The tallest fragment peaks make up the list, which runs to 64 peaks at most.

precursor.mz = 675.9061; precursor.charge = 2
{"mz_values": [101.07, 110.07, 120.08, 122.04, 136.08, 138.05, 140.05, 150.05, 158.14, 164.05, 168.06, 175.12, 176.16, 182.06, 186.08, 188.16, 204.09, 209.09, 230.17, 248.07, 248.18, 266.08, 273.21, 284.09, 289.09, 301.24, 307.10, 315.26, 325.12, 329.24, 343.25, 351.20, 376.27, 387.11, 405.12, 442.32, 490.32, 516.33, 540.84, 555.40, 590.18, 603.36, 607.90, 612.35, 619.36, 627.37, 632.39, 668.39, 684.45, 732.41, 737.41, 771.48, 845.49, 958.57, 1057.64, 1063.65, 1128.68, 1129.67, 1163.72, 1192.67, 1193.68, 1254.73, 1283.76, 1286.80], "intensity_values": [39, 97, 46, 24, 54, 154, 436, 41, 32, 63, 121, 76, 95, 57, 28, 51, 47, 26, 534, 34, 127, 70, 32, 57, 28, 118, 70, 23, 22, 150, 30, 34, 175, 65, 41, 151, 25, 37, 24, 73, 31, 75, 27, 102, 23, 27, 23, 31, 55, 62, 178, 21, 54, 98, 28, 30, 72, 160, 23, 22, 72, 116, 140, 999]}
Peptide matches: {"(+229.16)-VLIESGM(+15.99)K(+229.16)": "fairly confident, 90%"}
PTMs: a TMT 6/10/11-plex tag on the N-terminus, oxidation on M7 and a TMT 6/10/11-plex tag on K8
Chemical formula: C54[13C]8H109N11[15N]2O17S
Precursor mass error: -1.3 ppm
From protein: Amine oxidase (NEMVEDRAFT_v1g196827, A7RGH3)
Precursor neutral mass: 1349.798 Da
Stretches of unproven order: G6-M7
Labelled peaks: tag ion = 230.17; a1 = 301.24; b1 = 329.24; y1 = 376.27; b2 = 442.32; y3-CH4SO = 516.33; b3 = 555.40; y4-CH4SO = 603.36; b4 = 684.45; y5-CH4SO = 732.41; b5 = 771.48; y6-CH4SO = 845.49; y7-CH4SO = 958.57

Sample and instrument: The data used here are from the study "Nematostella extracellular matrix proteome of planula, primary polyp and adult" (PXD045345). Organism(s): Nematostella vectensis. The proteins had been digested by trypsin. Acquisition was done on Q Exactive.